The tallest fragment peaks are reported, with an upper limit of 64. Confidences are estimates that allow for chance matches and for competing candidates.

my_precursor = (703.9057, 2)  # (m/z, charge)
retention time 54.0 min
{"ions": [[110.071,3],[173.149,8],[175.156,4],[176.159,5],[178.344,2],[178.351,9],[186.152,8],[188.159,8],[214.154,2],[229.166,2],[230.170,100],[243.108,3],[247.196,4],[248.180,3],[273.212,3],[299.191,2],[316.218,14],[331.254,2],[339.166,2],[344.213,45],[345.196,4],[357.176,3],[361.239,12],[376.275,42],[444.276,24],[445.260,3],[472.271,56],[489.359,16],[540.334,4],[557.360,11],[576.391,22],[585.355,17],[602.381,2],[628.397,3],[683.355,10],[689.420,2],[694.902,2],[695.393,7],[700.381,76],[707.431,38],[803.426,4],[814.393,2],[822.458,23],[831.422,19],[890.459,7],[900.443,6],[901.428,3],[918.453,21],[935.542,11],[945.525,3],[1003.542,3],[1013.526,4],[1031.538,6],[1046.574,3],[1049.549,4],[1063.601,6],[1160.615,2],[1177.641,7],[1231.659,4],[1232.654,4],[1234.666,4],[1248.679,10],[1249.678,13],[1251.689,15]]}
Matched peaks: 376.275 = y1, 489.359 = y2, 576.391 = y3, 707.431 = y4, 822.458 = y5, 935.542 = y6, 1063.601 = y7, 344.213 = b1, 472.271 = b2, 585.355 = b3, 700.381 = b4, 831.422 = b5, 918.453 = b6, 1031.538 = b7, 689.420 = y4-H2O, 1046.574 = y7-NH3, 683.355 = b4-NH3, 814.393 = b5-NH3, 900.443 = b6-H2O, 901.428 = b6-NH3, 1013.526 = b7-H2O, 316.218 = a1, 444.276 = a2, 557.360 = a3, 803.426 = a5, 890.459 = a6, 1003.542 = a7, 694.902 = parent-H2O++, 695.393 = parent-NH3++, 357.176 = internal QID, 230.170 = whole tag
Call: (+229.16)-NQIDMSLK(+229.16)
Match confidence: 0.99
Lower-ranked matches: none found
PTMs: a TMT 6/10/11-plex tag on the N-terminus and a TMT 6/10/11-plex tag on K8 | Molecular formula: C55[13C]8H109N13[15N]2O18S | Monoisotopic mass: 1405.8005 Da | Backbone bonds with an ion: 7 of 7 | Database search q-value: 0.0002 | Protein: Glomulin (GLMN, Q92990) | Protein positions: 426-433 | Protein's organism: Homo sapiens | Observed mass: 1405.797 Da | Order not fixed by the main ion series: none

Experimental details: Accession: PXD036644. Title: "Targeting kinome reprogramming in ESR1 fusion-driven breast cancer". Organisms in this study: Homo sapiens and Mus musculus. Sample conditions: material: patient-derived xenograft tumor; clinical group: ER-positive breast cancer; fraction: 04. Proteolysis: trypsin. Acquisition: HCD on LTQ Orbitrap.